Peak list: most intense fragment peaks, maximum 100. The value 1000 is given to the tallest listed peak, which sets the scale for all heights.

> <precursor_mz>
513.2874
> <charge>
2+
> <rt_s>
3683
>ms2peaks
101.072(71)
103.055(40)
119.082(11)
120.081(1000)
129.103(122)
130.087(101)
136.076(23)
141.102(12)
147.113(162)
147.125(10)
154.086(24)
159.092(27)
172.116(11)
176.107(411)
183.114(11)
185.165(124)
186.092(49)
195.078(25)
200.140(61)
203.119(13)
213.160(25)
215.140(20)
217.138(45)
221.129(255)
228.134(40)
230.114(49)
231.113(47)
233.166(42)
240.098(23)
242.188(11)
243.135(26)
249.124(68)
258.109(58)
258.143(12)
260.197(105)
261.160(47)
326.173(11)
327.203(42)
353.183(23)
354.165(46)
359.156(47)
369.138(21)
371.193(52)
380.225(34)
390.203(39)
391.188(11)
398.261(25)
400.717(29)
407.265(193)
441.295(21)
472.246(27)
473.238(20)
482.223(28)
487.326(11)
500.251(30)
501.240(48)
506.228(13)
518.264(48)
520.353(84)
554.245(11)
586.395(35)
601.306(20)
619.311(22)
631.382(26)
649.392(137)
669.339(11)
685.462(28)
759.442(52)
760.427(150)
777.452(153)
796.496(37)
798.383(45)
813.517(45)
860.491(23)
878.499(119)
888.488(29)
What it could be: {"FTQEIFLK": "very strong, 99%"}
Modifications: none; Chemical formula: C50H76N10O13; Theoretical neutral mass: 1024.5593 Da; Error: +0.9 ppm; Share of listed intensity explained: 68%; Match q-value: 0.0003; Source protein: Leucine--tRNA ligase (leuS, Q182K8)
Identified fragments: 101.072 is immonium Q; 120.081 is immonium F; 129.103 is y1-H2O; 130.087 is y1-NH3; 147.113 is y1; 215.140 is internal-EI-CO; 221.129 is a2; 230.114 is internal-TQ; 231.113 is b2-H2O; 233.166 is internal-IF-CO; 240.098 is internal-QE-H2O; 242.188 is y2-H2O; 243.135 is internal-EI; 249.124 is b2; 258.109 is internal-QE; 260.197 is y2; 261.160 is internal-IF; 353.183 is internal-QEI-H2O; 359.156 is internal-TQE; 371.193 is internal-QEI; 380.225 is y6-H2O²⁺; 390.203 is internal-EIF; 407.265 is y3; 506.228 is b4; 518.264 is internal-QEIF; 520.353 is y4; 601.306 is b5-H2O; 619.311 is b5; 631.382 is y5-H2O; 649.392 is y5; 759.442 is y6-H2O; 760.427 is y6-NH3; 777.452 is y6; 860.491 is y7-H2O; 878.499 is y7
Likely co-fragmented peptide: LVQVVQVIK [z=2] - 213.160 is b2; 487.326 is y4; 586.395 is y5; 685.462 is y6; 813.517 is y7

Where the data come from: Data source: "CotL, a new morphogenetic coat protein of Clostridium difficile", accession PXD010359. The origin of the sample is Clostridioides difficile 630. Sample conditions: strain: 630; material: spores; extract: total spore proteins, urea 8 M. The protease used was trypsin. How were the spectra acquired? On Q Exactive HF, using HCD.